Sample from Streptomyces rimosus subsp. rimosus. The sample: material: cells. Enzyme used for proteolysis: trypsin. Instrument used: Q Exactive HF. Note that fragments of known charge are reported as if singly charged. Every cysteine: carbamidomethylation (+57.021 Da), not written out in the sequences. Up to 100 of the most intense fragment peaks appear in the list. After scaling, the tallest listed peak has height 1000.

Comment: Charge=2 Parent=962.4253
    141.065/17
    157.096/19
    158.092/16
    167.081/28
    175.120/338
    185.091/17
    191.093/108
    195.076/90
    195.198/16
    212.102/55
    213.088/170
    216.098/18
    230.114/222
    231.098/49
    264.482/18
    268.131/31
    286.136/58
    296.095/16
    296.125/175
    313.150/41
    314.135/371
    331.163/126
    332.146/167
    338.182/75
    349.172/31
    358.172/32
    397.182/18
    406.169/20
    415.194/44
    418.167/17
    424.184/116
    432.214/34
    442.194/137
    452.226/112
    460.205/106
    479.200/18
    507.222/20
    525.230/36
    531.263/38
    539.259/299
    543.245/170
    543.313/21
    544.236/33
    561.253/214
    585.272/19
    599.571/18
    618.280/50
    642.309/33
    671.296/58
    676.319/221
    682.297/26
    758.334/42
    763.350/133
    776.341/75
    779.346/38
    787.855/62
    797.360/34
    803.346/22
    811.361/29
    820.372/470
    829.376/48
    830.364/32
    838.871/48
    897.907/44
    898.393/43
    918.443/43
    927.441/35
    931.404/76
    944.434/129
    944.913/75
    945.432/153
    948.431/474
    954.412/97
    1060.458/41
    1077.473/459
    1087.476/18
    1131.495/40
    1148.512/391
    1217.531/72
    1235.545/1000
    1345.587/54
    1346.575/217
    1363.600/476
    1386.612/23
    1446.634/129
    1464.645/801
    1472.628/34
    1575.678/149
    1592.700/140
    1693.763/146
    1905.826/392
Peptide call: [Acetyl]-STTQTQSAEQGSHSNYR
Match confidence: near certain
Modifications: acetylation on the N-terminus | Chemical formula: C76H118N26O33 | Monoisotopic mass: 1922.8355 Da | Mass error: +0.3 ppm | Explained intensity: 78% | Bond coverage: 16 of 16 | Source protein: Aspartate-proton symporter (yveA2, A0ABY3YZY0) | Location: 2-18 | Organism: Streptomyces rimosus | Residues whose order the peaks leave open: none
Annotation:
y1 175.120
y2 338.182
y3 452.226
y4 539.259
y5 676.319
y6 763.350
y7 820.372
y8 948.431
y9 1077.473
y10 1148.512
y11 1235.545
y11++ 618.280
y12 1363.600
y13 1464.645
y14 1592.700
y15 1693.763
y16++ 897.907
b2 231.098
b3 332.146
b4 460.205
b5 561.253
b7 776.341
b14 1472.628
y1-NH3 158.092
y7-NH3 803.346
y8-NH3 931.404
y11-H2O 1217.531
y12-H2O 1345.587
y12-NH3 1346.575
y13-H2O 1446.634
y14-NH3 1575.678
y14-H2O++ 787.855
y15-NH3++ 838.871
b2-H2O 213.088
b3-H2O 314.135
b4-H2O 442.194
b5-H2O 543.245
b6-H2O 671.296
b7-H2O 758.334
b8-H2O 829.376
internal-TQ-H2O 212.102
internal-QS 216.098
internal-TQ 230.114
internal-TTQ-H2O 313.150
internal-TTQ 331.163
internal-QTQ 358.172